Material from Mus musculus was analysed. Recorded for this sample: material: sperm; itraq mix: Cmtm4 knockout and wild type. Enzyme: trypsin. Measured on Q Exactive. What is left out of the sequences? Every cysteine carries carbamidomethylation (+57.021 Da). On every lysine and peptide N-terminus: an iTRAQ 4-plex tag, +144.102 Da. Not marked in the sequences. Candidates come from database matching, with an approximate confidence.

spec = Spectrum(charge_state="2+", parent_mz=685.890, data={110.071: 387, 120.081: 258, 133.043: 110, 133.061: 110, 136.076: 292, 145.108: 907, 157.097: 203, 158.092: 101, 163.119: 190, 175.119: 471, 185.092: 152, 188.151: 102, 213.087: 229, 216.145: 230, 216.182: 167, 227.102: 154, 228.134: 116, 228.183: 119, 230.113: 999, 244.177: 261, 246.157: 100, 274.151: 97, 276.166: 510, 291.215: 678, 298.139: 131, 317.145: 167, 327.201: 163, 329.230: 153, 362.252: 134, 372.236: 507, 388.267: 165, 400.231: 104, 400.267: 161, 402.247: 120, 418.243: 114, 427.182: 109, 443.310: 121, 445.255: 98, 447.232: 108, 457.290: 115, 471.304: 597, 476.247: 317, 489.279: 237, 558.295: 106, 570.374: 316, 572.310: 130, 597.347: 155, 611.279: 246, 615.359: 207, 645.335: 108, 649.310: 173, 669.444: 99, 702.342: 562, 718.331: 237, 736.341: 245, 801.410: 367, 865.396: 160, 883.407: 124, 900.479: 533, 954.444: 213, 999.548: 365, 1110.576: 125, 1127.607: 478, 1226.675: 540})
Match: VQVVVPEAETR
Reliability: confident, 99%
Explained intensity: 45%
Bonds covered: 8 of 10
Organism: Mus musculus
Neutral mass: 1369.765 Da
Labelled peaks:
145.108	tag ion
158.092	y1-NH3
175.119	y1
216.182	a1
244.177	b1
276.166	y2
298.139	PEA internal
327.201	QVV internal
372.236	b2
427.182	PEAE internal
443.310	a3
471.304	b3
476.247	y4
570.374	b4
669.444	b5
702.342	y6
801.410	y7
900.479	y8
999.548	y9
1110.576	y10-NH3
1127.607	y10